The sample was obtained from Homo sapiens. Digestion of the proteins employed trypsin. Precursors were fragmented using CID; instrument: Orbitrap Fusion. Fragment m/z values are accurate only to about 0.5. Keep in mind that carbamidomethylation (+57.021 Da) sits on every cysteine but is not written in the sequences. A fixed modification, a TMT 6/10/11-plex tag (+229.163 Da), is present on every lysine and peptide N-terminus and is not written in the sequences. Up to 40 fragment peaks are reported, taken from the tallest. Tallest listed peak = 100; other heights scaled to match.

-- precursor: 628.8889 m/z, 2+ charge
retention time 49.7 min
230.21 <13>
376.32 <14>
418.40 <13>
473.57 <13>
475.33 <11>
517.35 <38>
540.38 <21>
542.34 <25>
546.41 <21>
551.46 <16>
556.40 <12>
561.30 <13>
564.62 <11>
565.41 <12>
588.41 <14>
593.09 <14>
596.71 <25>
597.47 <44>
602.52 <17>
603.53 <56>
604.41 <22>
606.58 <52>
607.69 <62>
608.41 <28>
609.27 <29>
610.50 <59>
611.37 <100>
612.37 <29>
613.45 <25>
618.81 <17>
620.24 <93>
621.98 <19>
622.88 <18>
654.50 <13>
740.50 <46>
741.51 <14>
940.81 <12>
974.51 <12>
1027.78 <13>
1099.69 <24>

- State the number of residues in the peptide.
  A total of 8 residues.

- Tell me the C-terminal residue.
  That is lysine (K).

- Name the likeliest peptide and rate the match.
  STVHGAVK
Estimated confidence: almost certain, 99%

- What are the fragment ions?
  376.32 [y1+], 418.40 [b2+], 475.33 [y2+], 517.35 [b3+], 546.41 [y3+], 603.53 [y4+], 604.41 [y4+ isotope], 620.24 [p-H2O++], 654.50 [b4+], 740.50 [y5+], 741.51 [y5+ isotope], 940.81 [y7+]

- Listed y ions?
  y1, y2, y3, y4, y5 and y7.